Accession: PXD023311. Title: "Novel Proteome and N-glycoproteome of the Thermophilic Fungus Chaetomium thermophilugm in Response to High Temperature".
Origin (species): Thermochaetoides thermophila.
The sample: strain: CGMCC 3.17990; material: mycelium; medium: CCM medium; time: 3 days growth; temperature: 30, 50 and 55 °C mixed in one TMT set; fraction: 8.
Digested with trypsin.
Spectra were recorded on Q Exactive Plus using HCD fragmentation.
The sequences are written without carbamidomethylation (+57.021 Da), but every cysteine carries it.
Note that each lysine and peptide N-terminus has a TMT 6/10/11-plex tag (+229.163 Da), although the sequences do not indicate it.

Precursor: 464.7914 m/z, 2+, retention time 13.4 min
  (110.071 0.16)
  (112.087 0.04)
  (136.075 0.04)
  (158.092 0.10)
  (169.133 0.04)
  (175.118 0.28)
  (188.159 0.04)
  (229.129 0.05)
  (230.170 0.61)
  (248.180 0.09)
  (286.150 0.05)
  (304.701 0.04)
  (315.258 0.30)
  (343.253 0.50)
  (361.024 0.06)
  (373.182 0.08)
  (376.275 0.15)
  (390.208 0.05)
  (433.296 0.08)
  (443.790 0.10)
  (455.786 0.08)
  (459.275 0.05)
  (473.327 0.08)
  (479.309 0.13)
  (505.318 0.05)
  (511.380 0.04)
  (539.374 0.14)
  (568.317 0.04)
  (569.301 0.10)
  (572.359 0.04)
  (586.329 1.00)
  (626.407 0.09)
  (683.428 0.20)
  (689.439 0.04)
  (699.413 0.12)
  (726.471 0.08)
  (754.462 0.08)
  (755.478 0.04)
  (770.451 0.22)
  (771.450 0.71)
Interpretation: LPVSGAR [0.99]
Modifications: only the fixed ones
Elemental formula: C38[13C]4H74N11[15N]O11
Error: -2.4 ppm
Intensity explained: 63%
Cleavages seen: 5 of 6
Organism: Chaetomium thermophilum
Order not shown by the fragments: P2-V3
Marked peaks: 175.118 (y1 +R), 390.208 (y4 +SGA), 586.329 (y6 +PV), 343.253 (b1 +L), 539.374 (b3 +PV), 626.407 (b4 +S), 683.428 (b5 +G), 754.462 (b6 +A), 158.092 (y1-NH3), 229.129 (y2-NH3), 286.150 (y3-NH3), 373.182 (y4-NH3), 568.317 (y6-H2O), 569.301 (y6-NH3), 315.258 (a1), 511.380 (a3), 726.471 (a6), 455.786 (prec-H2O²⁺), 112.087 (R-NH3 immonium), 230.170 (tag ion)